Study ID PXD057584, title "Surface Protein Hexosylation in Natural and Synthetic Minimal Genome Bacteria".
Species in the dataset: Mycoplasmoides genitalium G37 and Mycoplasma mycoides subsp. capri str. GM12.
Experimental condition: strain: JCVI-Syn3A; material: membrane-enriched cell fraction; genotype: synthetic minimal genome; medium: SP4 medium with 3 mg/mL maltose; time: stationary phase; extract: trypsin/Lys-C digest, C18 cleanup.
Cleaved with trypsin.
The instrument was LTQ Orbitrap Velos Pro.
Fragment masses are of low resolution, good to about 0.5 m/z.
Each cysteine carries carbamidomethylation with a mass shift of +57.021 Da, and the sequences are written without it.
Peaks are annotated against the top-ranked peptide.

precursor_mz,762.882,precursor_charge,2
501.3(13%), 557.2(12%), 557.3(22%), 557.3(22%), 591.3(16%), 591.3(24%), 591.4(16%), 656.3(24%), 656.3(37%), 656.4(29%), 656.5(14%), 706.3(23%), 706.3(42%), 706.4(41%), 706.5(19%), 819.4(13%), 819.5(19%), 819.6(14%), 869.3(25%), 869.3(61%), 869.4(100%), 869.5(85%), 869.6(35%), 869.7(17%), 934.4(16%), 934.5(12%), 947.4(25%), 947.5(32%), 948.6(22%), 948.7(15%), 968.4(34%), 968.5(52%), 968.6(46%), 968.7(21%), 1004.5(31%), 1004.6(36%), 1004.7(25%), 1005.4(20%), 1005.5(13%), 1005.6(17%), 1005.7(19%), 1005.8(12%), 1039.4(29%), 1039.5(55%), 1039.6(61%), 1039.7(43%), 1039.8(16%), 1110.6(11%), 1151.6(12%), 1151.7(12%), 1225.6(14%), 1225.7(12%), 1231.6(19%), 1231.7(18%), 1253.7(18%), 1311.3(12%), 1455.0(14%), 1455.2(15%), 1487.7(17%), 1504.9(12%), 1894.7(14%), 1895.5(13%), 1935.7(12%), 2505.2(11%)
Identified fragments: y7 = 869.4 | y9 = 1039.6 | y8 = 968.5 | y6 = 706.3 | b7 = 656.3 | y5 = 591.3 | b6 = 557.3 | b8 = 819.5 | b12 = 1231.6 | b9 = 934.4 | y10 = 1110.6
Sequence: LVDSAAVYDPAEFK
ID confidence: firm
Runners-up: nothing close
Elemental formula: C70H105N15O23 | Theoretical neutral mass: 1523.7508 Da | Explained intensity: 25% | Backbone bonds with an ion: 7 of 13 | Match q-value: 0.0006 | Source protein: EDD, DegV family domain protein (TS59_0755, A0AAE2EHU8) | Order not shown by the fragments: L1-S4, P10-E12, F13-K14